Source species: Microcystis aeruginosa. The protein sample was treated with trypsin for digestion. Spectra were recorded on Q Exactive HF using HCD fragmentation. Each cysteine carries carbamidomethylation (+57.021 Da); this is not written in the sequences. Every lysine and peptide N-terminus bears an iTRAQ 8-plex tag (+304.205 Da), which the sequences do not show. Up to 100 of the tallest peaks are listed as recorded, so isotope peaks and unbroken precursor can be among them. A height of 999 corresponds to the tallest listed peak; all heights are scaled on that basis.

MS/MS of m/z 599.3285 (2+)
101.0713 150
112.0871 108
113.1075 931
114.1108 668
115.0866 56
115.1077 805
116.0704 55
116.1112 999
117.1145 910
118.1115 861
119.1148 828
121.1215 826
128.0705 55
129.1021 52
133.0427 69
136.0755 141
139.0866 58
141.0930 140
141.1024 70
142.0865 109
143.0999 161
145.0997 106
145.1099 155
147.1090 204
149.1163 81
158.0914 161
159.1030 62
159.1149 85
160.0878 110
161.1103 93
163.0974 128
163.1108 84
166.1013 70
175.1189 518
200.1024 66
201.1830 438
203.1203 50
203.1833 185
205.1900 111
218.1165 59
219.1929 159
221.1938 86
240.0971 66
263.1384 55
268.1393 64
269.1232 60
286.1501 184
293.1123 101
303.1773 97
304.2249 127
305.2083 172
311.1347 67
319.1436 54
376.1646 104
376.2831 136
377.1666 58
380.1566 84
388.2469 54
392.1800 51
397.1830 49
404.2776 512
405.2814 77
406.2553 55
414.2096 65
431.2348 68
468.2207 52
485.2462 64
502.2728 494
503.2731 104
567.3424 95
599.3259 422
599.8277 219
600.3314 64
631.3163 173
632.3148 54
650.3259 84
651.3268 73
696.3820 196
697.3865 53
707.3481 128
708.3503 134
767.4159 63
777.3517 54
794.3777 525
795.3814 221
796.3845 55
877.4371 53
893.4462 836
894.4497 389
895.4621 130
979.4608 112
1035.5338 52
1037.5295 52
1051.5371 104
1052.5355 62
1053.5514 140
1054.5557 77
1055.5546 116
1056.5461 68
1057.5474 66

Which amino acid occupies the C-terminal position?
The residue is arginine (R).

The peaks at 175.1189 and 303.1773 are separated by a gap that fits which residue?
They sit 128.0584 apart, and that matches glutamine (Q) (residue mass 128.0586).

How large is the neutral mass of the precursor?
Applying (m/z − 1.00728) × 2 yields 1196.642 Da.

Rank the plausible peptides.
VYEAQQR (prob. 0.99)

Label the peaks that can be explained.
reporter ion	116.1112
reporter ion	113.1075
reporter ion	117.1145
reporter ion	118.1115
reporter ion	119.1148
reporter ion	121.1215
reporter ion	115.1077
reporter ion	114.1108
y6	794.3777
y1	175.1189
b1	404.2776
y4	502.2728
p(2+)	599.3259
y6+i	795.3814
p(2+)+i	599.8277
b3	696.3820
y2-NH3	286.1501
y5	631.3163
y1-NH3	158.0914
imm. Q	101.0713
imm. Y	136.0755
a1	376.2831
imm. R-NH3	112.0871
y4+i	503.2731
y2	303.1773
b2	567.3424
b1+i	405.2814
y3	431.2348
y3-NH3	414.2096
p(2+)+2i	600.3314
y4-NH3	485.2462
b4	767.4159
y6+2i	796.3845
y6-NH3	777.3517
y5+i	632.3148
b3+i	697.3865

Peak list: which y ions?
y1, y2, y3, y4, y5 and y6.